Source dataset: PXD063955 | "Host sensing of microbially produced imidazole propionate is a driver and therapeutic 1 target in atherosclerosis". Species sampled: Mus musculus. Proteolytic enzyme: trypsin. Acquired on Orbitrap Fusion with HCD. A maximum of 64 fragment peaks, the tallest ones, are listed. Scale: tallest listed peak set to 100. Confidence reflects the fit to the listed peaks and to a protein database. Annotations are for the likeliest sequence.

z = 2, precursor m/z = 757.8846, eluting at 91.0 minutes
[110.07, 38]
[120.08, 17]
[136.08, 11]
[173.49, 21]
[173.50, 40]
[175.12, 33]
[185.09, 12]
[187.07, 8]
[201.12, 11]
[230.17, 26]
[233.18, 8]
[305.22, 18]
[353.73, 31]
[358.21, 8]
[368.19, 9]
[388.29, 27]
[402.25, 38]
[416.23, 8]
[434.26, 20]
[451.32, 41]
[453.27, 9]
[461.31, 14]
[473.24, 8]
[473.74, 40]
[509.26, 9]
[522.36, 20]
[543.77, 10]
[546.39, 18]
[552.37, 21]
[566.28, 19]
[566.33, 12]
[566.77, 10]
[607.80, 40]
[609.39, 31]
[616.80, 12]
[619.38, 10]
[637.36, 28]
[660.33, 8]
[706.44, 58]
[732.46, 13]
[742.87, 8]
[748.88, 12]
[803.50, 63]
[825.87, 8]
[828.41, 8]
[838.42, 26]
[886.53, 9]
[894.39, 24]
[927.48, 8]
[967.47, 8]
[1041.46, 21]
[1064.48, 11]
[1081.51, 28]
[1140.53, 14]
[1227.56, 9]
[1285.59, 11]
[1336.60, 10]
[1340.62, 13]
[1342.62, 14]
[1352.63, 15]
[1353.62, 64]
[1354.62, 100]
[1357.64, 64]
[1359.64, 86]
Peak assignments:
ion	m/z
y1 +R	175.12
y7	838.42
y8 +E	967.47
y9 +N	1081.51
b1 +[TMTpro]-E	434.26
b5	894.39
b6 +F	1041.46
b7 +V	1140.53
b8 +S	1227.56
y3-NH3	358.21
y9-NH3	1064.48
parent-H2O++	748.88
Imm-F	120.08
whole tag	305.22
Proposed peptide: [TMTpro]-ENEC[Carbamidomethyl]GFVSLR (prob. 99%)
Modified residues: a TMTpro tag on the N-terminus and carbamidomethylation on C4
Molecular formula: C58[13C]7H104N16[15N]2O21S
Monoisotopic mass: 1513.7520 Da
Mass error: +1.8 ppm
Cleavages seen: 8 of 9
Source protein: E3 ubiquitin-protein ligase RNF213 (Rnf213, E9Q555)
Protein positions: 2591-2600
Protein's organism: Mus musculus
Precursor neutral mass: 1513.755 Da
Stretches of unproven order: C4-G5